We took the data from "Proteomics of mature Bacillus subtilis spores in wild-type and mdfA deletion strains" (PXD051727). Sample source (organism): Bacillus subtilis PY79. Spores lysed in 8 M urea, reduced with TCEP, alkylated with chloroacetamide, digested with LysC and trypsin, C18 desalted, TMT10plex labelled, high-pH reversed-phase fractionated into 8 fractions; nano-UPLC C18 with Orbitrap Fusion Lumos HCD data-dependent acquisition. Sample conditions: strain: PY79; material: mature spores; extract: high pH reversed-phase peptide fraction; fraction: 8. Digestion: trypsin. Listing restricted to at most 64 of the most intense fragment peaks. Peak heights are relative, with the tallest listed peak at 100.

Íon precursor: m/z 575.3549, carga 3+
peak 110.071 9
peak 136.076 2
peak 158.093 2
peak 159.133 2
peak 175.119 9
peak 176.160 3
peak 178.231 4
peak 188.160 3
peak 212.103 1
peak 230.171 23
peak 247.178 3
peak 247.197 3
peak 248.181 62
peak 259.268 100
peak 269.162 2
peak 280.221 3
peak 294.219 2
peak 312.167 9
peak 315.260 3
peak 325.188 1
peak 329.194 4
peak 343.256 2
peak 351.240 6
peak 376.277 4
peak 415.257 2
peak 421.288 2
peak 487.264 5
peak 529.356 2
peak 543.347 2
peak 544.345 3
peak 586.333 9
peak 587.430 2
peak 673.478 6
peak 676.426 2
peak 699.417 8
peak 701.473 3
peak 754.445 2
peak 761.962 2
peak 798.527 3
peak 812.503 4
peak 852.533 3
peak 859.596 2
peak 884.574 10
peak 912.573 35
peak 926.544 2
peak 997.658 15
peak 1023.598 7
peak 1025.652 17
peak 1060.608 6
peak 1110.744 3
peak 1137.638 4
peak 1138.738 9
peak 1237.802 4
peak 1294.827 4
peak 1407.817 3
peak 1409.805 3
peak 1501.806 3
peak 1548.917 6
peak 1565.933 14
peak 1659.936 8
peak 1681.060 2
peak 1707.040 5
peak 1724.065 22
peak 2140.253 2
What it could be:
- [+229.1629]-K[+229.1629]NPNIIVGTPGR	very high, 99%
Modifications: a TMT 6/10/11-plex tag on the N-terminus and a TMT 6/10/11-plex tag on K1; Molecular formula: C71[13C]8H136N20[15N]2O20; Precursor error: -4.7 ppm; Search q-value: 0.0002; Taxon: Bacillus subtilis; Neutral mass: 1723.043 Da
Explained peaks: y1 +R at 175.119; y3 +PG at 329.194; y5 +GT at 487.264; y6 +V at 586.333; y7 +I at 699.417; y8 +I at 812.503; y9 +N at 926.544; y10 +P at 1023.598; y11 +N at 1137.638; b1 +[+229.1629]-K[+229.1629] at 587.430; b1 2+ at 294.219; b2 +N at 701.473; b2 2+ at 351.240; b3 +P at 798.527; b4 +N at 912.573; b5 +I at 1025.652; b6 +I at 1138.738; b7 +V at 1237.802; b8 +G at 1294.827; y1-NH3 at 158.093; y3-NH3 at 312.167; a2 at 673.478; a4 at 884.574; a5 at 997.658; a6 at 1110.744; prec at 1724.065; int. PNI at 325.188; cleaved tag at 230.171